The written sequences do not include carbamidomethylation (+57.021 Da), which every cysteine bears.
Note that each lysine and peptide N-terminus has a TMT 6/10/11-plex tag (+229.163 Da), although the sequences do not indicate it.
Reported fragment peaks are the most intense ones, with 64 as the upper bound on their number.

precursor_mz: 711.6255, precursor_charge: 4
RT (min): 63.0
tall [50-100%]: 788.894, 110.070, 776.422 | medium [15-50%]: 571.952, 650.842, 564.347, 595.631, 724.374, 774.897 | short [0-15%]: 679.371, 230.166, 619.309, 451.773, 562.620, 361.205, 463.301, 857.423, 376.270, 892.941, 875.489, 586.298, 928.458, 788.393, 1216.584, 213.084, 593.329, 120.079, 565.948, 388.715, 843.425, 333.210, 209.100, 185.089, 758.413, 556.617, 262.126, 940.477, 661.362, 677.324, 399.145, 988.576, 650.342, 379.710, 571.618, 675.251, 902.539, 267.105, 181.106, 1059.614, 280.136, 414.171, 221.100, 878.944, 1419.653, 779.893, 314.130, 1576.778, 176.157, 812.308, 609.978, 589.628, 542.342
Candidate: MPSKPGEDFEHAALVPDTSK, probability 99%
Modified residues: only the fixed ones; Calculated mass: 2842.5144 Da; Error: -14.6 ppm; Explained intensity: 89%; Bond coverage: 15 of 19; Protein match: Microtubule-associated protein 2 (Map2, P20357); Position in protein: 184-203; Taxon: Mus musculus
Explained peaks: 376.270 [y1]; 463.301 [y2]; 564.347 [y3]; 679.371 [y4]; 776.422 [y5]; 388.715 [y5(2+)]; 875.489 [y6]; 988.576 [y7]; 1059.614 [y8]; 361.205 [b1]; 902.539 [b4]; 451.773 [b4(2+)]; 593.329 [b7(2+)]; 650.842 [b8(2+)]; 724.374 [b9(2+)]; 1576.778 [b10]; 788.894 [b10(2+)]; 857.423 [b11(2+)]; 571.952 [b11(3+)]; 892.941 [b12(2+)]; 595.631 [b12(3+)]; 928.458 [b13(2+)]; 619.309 [b13(3+)]; 661.362 [y4-H2O]; 758.413 [y5-H2O]; 379.710 [y5-H2O(2+)]; 779.893 [b10-H2O(2+)]; 333.210 [a1]; 181.106 [int(HA-CO)]; 185.089 [int(PS)]; 209.100 [int(HA)]; 213.084 [int(PD)]; 267.105 [int(EH)]; 280.136 [int(HAA)]; 314.130 [int(PDT)]; 399.145 [int(PGED)]; 414.171 [int(FEH)]; 542.342 [int(PSK)]; 675.251 [int(PGEDFE)]; 110.070 [immonium H]; 120.079 [immonium F]; 230.166 [cleaved tag]

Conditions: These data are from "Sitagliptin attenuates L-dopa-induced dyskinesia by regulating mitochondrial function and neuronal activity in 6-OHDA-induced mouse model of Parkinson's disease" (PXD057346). The biological material was derived from Mus musculus. Sample conditions: run type: fraction series; material: striatum; mixed conditions: vehicle + L-dopa and sitagliptin + L-dopa; fraction: fraction 09. The proteins had been digested by trypsin. MS/MS on Orbitrap Exploris 240, fragmentation by HCD.